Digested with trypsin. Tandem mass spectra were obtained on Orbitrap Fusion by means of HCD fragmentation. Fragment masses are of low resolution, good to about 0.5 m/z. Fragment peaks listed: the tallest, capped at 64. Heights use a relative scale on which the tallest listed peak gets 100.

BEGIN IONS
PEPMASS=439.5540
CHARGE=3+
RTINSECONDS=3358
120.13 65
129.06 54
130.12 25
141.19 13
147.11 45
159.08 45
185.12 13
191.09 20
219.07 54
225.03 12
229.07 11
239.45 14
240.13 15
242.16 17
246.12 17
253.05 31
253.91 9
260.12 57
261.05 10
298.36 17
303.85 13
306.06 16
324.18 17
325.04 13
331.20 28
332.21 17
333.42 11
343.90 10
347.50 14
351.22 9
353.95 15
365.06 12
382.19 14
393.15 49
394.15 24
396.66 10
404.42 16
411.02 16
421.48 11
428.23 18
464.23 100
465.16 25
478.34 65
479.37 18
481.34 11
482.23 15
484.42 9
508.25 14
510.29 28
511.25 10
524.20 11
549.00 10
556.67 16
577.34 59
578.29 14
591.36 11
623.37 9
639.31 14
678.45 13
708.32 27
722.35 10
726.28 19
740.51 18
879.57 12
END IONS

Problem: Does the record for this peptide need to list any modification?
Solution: Nope.

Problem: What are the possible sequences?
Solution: DADHAESLFALK - firm, 99%

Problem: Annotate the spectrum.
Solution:
- 120.13: imm F
- 129.06: y1-H2O
- 147.11: y1
- 159.08: a2
- 242.16: y2-H2O
- 260.12: y2
- 331.20: y3
- 404.42: y7++
- 478.34: y4
- 479.37: y4 isotope
- 482.23: a5
- 508.25: y9++
- 510.29: b5
- 511.25: b5 isotope
- 591.36: y5
- 639.31: b6
- 678.45: y6
- 726.28: b7